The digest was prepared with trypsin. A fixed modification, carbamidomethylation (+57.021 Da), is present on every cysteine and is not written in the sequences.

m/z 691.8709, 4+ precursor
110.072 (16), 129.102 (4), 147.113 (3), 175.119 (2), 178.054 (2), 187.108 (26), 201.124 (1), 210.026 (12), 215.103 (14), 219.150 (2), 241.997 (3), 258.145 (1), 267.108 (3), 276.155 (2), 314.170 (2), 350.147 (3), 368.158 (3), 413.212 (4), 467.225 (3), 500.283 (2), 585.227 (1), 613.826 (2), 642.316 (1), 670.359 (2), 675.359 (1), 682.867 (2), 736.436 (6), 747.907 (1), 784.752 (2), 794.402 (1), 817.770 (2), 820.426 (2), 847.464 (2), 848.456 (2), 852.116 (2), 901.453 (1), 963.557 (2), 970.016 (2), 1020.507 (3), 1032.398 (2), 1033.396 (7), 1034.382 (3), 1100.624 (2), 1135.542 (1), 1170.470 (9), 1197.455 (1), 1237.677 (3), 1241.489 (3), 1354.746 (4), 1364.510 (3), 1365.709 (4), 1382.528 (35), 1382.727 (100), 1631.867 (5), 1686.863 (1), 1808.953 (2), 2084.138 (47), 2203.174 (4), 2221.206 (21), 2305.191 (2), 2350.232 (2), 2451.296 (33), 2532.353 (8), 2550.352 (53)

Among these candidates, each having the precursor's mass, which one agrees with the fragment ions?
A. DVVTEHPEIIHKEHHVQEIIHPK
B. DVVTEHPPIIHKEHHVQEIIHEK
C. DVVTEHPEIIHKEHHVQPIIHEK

Selected: C, DVVTEHPEIIHKEHHVQPIIHEK. Series b and y, matched ions: 17 for A, 12 for B and 20 for C.

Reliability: secure
Annotation:
- 110.072: imm(H)
- 129.102: y1-18
- 147.113: y1
- 187.108: a2
- 201.124: VT internal
- 215.103: b2
- 258.145: y2-18
- 267.108: EH internal
- 276.155: y2
- 314.170: b3
- 350.147: TEH-18 internal
- 368.158: TEH internal
- 413.212: y3
- 467.225: VTEH internal
- 675.359: y11-17(2+)
- 736.436: y6
- 747.907: y12(2+)
- 784.752: b20(3+)
- 817.770: y20(3+)
- 847.464: y7-17
- 901.453: b15(2+)
- 963.557: y8
- 1020.507: b9
- 1100.624: y9
- 1237.677: y10
- 1382.727: parent(2+)
- 1631.867: y13
- 2084.138: y17
- 2203.174: y18-18
- 2221.206: y18
- 2350.232: y19
- 2451.296: y20
- 2532.353: y21-18
- 2550.352: y21